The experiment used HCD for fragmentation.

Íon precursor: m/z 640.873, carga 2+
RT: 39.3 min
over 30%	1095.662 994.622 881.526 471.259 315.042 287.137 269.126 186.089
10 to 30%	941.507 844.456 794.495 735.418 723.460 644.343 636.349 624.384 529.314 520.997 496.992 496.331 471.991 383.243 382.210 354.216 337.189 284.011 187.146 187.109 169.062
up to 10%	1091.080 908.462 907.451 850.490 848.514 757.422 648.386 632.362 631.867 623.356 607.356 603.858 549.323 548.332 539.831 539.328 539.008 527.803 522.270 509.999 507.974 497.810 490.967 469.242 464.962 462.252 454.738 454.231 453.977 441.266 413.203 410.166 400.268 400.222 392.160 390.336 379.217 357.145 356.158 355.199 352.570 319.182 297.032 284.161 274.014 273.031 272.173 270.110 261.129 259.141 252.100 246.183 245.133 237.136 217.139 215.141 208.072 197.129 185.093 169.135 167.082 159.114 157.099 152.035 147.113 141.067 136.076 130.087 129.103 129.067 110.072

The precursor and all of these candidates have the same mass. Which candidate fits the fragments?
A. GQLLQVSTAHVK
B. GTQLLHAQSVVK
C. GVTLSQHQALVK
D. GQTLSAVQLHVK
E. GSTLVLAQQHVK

Choose D, GQTLSAVQLHVK. Count the b and y ions that match: 6 for A, 8 for B, 3 for C, 15 for D and 3 for E.

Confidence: confident
Peak assignments: {"110.072": "immonium H", "129.103": "y1-H2O", "130.087": "y1-NH3", "147.113": "y1", "169.062": "b2-NH3", "186.089": "b2", "187.146": "internal TL-CO", "197.129": "internal TL-H2O", "215.141": "internal TL", "237.136": "internal HV", "246.183": "y2", "259.141": "a3", "269.126": "b3-H2O", "270.110": "b3-NH3", "287.137": "b3", "382.210": "b4-H2O", "383.243": "y3", "400.222": "b4", "441.266": "y8++", "469.242": "b5-H2O", "496.331": "y4", "497.810": "y9++", "539.328": "y10-H2O++", "539.831": "y10-H2O++ 13C", "548.332": "y10++", "607.356": "y5-NH3", "624.384": "y5", "631.867": "parent-H2O++", "632.362": "parent-NH3++", "723.460": "y6", "794.495": "y7", "881.526": "y8", "1095.662": "y10"}